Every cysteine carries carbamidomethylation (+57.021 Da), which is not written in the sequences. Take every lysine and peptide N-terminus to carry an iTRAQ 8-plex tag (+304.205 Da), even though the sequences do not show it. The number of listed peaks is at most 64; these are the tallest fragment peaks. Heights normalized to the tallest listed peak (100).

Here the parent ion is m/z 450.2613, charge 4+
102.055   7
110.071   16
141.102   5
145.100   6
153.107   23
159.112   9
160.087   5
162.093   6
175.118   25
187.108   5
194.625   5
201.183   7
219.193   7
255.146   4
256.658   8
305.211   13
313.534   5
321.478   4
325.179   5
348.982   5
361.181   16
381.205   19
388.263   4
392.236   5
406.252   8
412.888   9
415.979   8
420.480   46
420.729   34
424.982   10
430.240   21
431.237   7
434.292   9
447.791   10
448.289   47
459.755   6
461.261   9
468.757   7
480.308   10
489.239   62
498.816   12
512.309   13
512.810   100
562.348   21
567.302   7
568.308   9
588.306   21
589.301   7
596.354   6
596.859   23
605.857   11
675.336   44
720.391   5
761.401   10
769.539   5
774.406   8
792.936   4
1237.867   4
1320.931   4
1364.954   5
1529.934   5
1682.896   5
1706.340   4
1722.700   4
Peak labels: {"y1": 175.118, "y3": 361.181, "y4": 489.239, "y5": 588.306, "y6": 675.336, "y7": 774.406, "b3^2": 448.289, "b4^2": 512.810, "b5^2": 562.348, "b6^2": 605.857, "b6-H2O^2": 596.859, "int(VS-CO)": 159.112, "int(VS)": 187.108, "Imm-E": 102.055, "whole tag": 305.211}
First choice: TGKEVSVQADR
Chance of being right: 0.99
Could also be: nothing close
Mods: only the fixed ones
Molecular formula: C62[13C]14H132N22[15N]2O25
Calculated mass: 1797.0206 Da
Matched intensity: 48%
Bond coverage: 7 of 10
Protein: Uncharacterized protein (PTTT1_LOCUS47237, A0A8J9TLQ0)
Residues: 145-155
Protein's organism: Phaeodactylum tricornutum
Order not shown by the fragments: T1-K3, A9-D10

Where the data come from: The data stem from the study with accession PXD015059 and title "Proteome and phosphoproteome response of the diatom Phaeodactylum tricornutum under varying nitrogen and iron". The sample comes from Phaeodactylum tricornutum. Sample details: material: cells. Digestion: trypsin. The instrument used was LTQ Orbitrap Velos.